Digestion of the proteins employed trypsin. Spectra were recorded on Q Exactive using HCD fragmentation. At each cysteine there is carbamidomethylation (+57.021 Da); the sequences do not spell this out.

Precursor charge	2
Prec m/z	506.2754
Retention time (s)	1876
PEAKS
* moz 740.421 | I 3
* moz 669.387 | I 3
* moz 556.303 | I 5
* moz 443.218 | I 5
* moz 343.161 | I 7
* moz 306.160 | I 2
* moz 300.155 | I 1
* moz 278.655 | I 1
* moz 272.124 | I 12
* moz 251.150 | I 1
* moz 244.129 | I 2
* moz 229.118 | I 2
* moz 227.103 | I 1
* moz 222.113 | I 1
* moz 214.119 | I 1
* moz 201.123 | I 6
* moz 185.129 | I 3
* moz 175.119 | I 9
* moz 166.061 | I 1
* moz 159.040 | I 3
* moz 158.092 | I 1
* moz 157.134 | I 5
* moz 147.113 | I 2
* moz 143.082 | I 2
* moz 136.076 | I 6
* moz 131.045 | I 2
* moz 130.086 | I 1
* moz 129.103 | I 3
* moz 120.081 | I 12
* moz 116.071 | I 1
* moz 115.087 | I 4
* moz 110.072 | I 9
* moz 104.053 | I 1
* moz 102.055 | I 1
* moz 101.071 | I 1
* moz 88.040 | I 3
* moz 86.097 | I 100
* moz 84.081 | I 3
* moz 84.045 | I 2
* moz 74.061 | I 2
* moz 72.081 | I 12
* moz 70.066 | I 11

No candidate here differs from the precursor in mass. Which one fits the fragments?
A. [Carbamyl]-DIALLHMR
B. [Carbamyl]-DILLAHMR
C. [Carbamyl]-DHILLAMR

Pick A, [Carbamyl]-DIALLHMR. Per candidate, the matched b and y ions number 10 for A, 6 for B and 3 for C.

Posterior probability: 85%
Peak annotations: imm. L/I (86.097), imm. D (88.040), imm. M (104.053), imm. H (110.072), a1 (131.045), int. IA-CO (157.134), y1-NH3 (158.092), b1 (159.040), y1 (175.119), int. IA (185.129), a2 (244.129), int. LH (251.150), b2 (272.124), y4^2+ (278.655), y2 (306.160), b3 (343.161), y3 (443.218), y4 (556.303), y5 (669.387), y6 (740.421)